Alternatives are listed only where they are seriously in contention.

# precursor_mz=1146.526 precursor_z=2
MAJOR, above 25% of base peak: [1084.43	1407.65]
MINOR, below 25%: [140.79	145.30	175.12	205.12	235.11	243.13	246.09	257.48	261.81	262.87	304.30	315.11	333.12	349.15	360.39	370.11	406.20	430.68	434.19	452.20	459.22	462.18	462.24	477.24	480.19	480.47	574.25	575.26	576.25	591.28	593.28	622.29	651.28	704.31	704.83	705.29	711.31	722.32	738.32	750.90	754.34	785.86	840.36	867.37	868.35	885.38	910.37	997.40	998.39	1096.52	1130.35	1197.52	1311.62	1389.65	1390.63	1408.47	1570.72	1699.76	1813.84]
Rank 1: MNSFLEYPILSSGDSGTC(+57.02)SAR (99%)
Modified residues: carbamidomethylation on C18 | Chemical formula: C96H150N26O35S2 | Calculated monoisotopic mass: 2291.0198 Da | Explained intensity: 85% | Backbone bonds with an ion: 13 of 20 | Taxon: Homo sapiens
Interpreted peaks: 175.12 is y1+ | 235.11 is int. SF | 243.13 is int. LE | 246.09 is b2+ | 315.11 is b3-H2O+ | 333.12 is b3+ | 349.15 is int. NSF | 406.20 is int. LEY | 452.20 is a4+ | 462.18 is b4-H2O+ | 462.24 is int. NSFL | 477.24 is int. SFLE | 480.19 is b4+ | 575.26 is b5-H2O+ | 576.25 is b5-NH3+ | 593.28 is b5+ | 651.28 is y6+ | 704.31 is b6-H2O+ | 705.29 is b6-NH3+ | 722.32 is b6+ | 738.32 is y7+ | 785.86 is y15++ | 867.37 is b7-H2O+ | 868.35 is b7-NH3+ | 885.38 is b7+ | 910.37 is y9+ | 997.40 is y10+ | 1084.43 is y11+ | 1197.52 is y12+ | 1389.65 is y14-H2O+ | 1390.63 is y14-NH3+ | 1407.65 is y14+ | 1570.72 is y15+ | 1699.76 is y16+

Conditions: The specimen is from Homo sapiens. Conditions of this sample: strain: U2OS; material: cells; method: Q Exactive HF; fraction: F4. Digestion: trypsin. Dissociation method: HCD.